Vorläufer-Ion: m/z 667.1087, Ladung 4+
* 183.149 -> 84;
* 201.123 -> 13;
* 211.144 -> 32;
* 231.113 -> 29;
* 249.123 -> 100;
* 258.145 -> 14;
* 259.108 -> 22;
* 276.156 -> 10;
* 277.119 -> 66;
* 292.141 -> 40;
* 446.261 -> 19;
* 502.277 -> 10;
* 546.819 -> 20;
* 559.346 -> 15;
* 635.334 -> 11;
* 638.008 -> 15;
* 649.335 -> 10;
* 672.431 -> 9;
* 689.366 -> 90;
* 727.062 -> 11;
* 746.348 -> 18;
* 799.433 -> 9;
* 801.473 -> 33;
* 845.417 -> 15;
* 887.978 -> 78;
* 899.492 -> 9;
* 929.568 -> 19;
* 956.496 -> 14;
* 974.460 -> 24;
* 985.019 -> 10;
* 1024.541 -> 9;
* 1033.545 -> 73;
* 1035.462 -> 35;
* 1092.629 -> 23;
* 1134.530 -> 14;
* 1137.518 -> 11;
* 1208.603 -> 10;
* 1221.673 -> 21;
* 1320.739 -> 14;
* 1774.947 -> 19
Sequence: EFIPLPGHPDELVEYKELLGLEK
Confidence in the match: 99%
Could also be: none in contention
Mods: none
Precursor error: +0.2 ppm
Bond coverage: 15 of 22
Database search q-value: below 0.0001
Measured neutral mass: 2664.406 Da
Residues the ladder does not order: E1-F2, I3-P4, P9-L12, G20-L21, E22-K23
Peaks accounted for: 183.149 is IP-CO internal, 211.144 is IP internal, 249.123 is a2, 258.145 is y2-H2O, 259.108 is b2-H2O, 276.156 is y2, 277.119 is b2, 292.141 is PGH internal, 446.261 is y4, 502.277 is PLPGH internal, 546.819 is y9++, 559.346 is y5, 638.008 is y16+++, 672.431 is y6, 689.366 is y18+++, 727.062 is y19+++, 801.473 is y7, 887.978 is y15++, 929.568 is y8, 985.019 is y17++, 1024.541 is y18-H2O++, 1033.545 is y18++, 1092.629 is y9, 1221.673 is y10, 1320.739 is y11, 1774.947 is y15

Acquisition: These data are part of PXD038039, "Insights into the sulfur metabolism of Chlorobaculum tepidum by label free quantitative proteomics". Species sampled: Chlorobaculum tepidum TLS. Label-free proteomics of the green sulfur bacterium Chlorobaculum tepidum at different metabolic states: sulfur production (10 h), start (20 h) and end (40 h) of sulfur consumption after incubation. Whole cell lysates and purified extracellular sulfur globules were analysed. Recorded for this sample: material: whole cell lysate; time: 40 hours post incubation. Peptides were generated by digestion with trypsin. Fragmentation mode: HCD.